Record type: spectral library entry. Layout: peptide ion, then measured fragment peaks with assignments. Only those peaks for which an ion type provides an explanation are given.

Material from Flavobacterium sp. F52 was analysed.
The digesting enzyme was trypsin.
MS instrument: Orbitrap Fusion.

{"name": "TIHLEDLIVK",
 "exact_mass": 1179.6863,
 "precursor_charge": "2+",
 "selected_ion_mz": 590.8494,
 "x": [246.1833,352.1960,358.1608,465.2791,471.2417,472.3455,483.7826,495.2170,540.3264,540.8228,581.8418,587.3727,594.3237,709.3470,716.4143,794.4407,804.4221,822.4299,829.4982,935.5153,966.5590],
 "ab": [10,30,7,10,10,8,100,13,7,9,4,3,9,38,24,7,3,38,47,13,30],
 "assignment": ["y2","b3","internal LED","b4","internal LEDL","y4","y8(2+)","internal HLED","y9(2+)","y9(2+) isotope","precursor-H2O(2+)","y5","b5","b6","y6","a7","b7-H2O","b7","y7","b8","y8"]}
Confidence: very high, 99%

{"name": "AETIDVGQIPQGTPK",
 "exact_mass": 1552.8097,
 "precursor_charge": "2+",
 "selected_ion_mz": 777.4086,
 "x": [284.1229,302.1341,330.1662,397.2062,402.2322,530.2419,611.2978,627.3430,629.3150,677.3642,740.4268,768.3984,814.3904,868.4850,908.4746,909.4644,925.5050,1024.5747,1139.5992],
 "ab": [10,14,13,10,6,39,17,91,15,9,34,15,14,17,9,7,100,12,31],
 "assignment": ["b3-H2O","b3","internal TID","b4-H2O","y4","b5","b6-H2O","y6","b6","y13(2+)","y7","precursor-H2O(2+)","b8","y8","y9-NH3","b9-H2O","y9","y10","y11"]}
Confidence: very high, 99%

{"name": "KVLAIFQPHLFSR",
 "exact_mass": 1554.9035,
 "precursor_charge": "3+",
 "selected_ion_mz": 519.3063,
 "x": [276.1328,298.2137,378.7111,409.2176,433.7315,504.2928,508.3512,516.2729,522.3013,525.3743,572.8123,599.8158,608.3318,659.3588,664.8708,672.4426,739.3900,756.4102,884.4686,1031.5391],
 "ab": [9,5,19,13,9,6,5,16,18,7,8,5,14,18,13,8,8,100,16,15],
 "assignment": ["internal FQ","internal LAI","y6(2+)","y3","y7-H2O(2+)","y4-H2O","b5-NH3","y8(2+)","y4","b5","y9(2+)","y10-NH3(2+)","y10(2+)","y5","y11(2+)","b6","y6-NH3","y6","y7","y8"]}
Confidence: very high, 99%

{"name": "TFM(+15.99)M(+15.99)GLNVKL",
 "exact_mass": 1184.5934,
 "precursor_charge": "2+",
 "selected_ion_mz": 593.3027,
 "x": [221.1296,469.2470,473.3072,542.7785,561.3037,584.2985,643.4125,790.4452,873.4880,937.4902],
 "ab": [38,71,56,33,29,100,82,72,44,57],
 "assignment": ["a2","y8(2+)","y4","y9(2+)","precursor-CH4SO(2+)","precursor-H2O(2+)","y6","y7","y8-CH4SO","y8"]}
Confidence: very high, 99%

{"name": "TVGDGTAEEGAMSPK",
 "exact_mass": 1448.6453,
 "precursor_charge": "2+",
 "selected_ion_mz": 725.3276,
 "x": [244.1680,331.1973,462.2353,584.2634,590.2913,616.2611,616.7654,625.2676,665.8021,674.8050,716.3195,716.8220,719.3351,848.3790,919.4144,1020.4665,1077.4822,1249.5321],
 "ab": [17,28,10,23,44,30,38,32,13,28,28,39,47,75,100,24,56,94],
 "assignment": ["y2","y3","y4","b7-H2O","y6","y13-H2O(2+)","y13-NH3(2+)","y13(2+)","y14-H2O(2+)","y14(2+)","precursor-H2O(2+)","precursor-NH3(2+)","y7","y8","y9","y10","y11","y13"]}
Confidence: very high, 99%